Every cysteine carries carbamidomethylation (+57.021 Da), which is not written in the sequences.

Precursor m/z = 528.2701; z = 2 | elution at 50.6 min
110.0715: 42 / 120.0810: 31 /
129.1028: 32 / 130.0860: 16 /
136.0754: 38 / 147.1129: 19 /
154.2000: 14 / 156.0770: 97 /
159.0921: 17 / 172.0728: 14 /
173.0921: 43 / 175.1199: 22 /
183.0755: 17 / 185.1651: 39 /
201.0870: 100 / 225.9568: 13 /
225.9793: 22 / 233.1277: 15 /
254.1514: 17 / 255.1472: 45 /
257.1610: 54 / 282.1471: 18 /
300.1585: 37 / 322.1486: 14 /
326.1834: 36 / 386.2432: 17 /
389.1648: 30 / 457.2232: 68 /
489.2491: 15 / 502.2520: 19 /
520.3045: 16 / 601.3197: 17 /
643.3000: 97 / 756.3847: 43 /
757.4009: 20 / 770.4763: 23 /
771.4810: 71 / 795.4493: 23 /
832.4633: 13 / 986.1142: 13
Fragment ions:
mz,ion
156.0770,y1
255.1472,y2
326.1834,y3
457.2232,y4
643.3000,y5
322.1486,y5^2
756.3847,y6
201.0870,b2
300.1585,b3
183.0755,b2-18
282.1471,b3-18
173.0921,a2
389.1648,int(WMA)
502.2520,int(IWMA)
110.0715,immonium H
159.0921,immonium W
Call: EAVIWMAVH (0.99)
Mods: none
Elemental formula: C49H74N12O12S
Precursor error: -1.3 ppm
Intensity explained: 56%
Neutral mass: 1054.526 Da
Residues whose order the peaks leave open: E1-A2

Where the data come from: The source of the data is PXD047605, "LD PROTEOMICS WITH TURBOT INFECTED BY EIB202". The analysed material came from Scophthalmus maximus. Sample details: material: liver lipid droplets; time: 48 hours post-injection; treatment: PBS injection (control). The digest was prepared with trypsin. Fragmentation: HCD; instrument: Q Exactive HF.